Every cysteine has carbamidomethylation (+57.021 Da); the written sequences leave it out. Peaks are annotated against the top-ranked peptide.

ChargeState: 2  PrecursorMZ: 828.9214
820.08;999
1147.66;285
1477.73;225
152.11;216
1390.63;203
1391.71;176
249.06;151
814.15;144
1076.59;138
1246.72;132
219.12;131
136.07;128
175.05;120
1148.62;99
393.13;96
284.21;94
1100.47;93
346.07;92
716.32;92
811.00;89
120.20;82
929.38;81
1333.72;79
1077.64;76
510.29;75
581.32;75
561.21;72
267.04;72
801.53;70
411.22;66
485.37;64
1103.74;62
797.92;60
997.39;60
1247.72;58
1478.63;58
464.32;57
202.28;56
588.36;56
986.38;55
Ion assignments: 820.08 p-H2O(2+), 1147.66 y10, 1477.73 y14, 152.11 a1, 1390.63 y13, 1391.71 y13 iso1, 249.06 b2-H2O, 1076.59 y9, 1246.72 y11, 175.05 y1, 1148.62 y10 iso1, 393.13 b4-H2O, 120.20 immonium F, 929.38 y8, 1333.72 y12, 1077.64 y9 iso1, 510.29 b5, 581.32 b6, 267.04 b2, 411.22 b4, 1247.72 y11 iso1, 1478.63 y14 iso1
ID: (+42.01)-HSGSVAFDEIVNIAR
ID confidence: very likely
Runners-up: none found
Elemental formula: C72H113N21O24
Precursor mass error: +0.9 ppm
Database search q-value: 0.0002
Protein match: Large ribosomal subunit protein uL11 (rpl12, Q7ZUG1)
Precursor neutral mass: 1655.828 Da

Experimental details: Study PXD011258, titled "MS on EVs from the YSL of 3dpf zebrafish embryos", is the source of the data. Source species: Danio rerio. The sample: material: extracellular vesicles. Digest: trypsin. MS2 spectra: HCD, acquired on LTQ Orbitrap. Expect fragment mass errors of up to 0.5 m/z.